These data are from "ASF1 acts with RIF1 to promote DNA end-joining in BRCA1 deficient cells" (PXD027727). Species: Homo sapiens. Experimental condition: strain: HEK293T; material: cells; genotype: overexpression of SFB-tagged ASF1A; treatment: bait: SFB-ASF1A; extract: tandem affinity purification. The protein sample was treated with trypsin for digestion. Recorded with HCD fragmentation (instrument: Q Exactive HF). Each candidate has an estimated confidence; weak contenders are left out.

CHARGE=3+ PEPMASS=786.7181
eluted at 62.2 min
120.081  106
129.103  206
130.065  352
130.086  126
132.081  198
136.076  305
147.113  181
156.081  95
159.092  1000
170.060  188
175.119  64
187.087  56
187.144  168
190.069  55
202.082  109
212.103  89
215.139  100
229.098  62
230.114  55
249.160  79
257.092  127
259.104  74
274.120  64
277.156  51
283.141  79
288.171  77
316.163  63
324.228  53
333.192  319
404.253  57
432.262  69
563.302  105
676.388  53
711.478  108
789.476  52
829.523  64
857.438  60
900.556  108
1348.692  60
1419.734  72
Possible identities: {"WSNSGMYLASGGDDKLIMVWK": "highly likely, 90%"}
Mods: none; Chemical formula: C106H160N26O31S2; Calculated monoisotopic mass: 2357.1184 Da; Precursor error: +6.0 ppm; Matched intensity: 56%; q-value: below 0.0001; Species: Homo sapiens; Neutral mass: 2357.132 Da; Residues whose order the peaks leave open: W1-S2, N3-L8, S10-K15
What each peak is: 147.113 (y1+); 333.192 (y2+); 432.262 (y3+); 563.302 (y4+); 676.388 (y5+); 789.476 (y6+); 1348.692 (y12+); 1419.734 (y13+); 274.120 (b2+); 129.103 (y1-H2O+); 130.086 (y1-NH3+); 316.163 (y2-NH3+); 202.082 (int(SN)); 249.160 (int(YL-CO)); 259.104 (int(NSG)); 277.156 (int(YL)); 136.076 (imm(Y)); 159.092 (imm(W))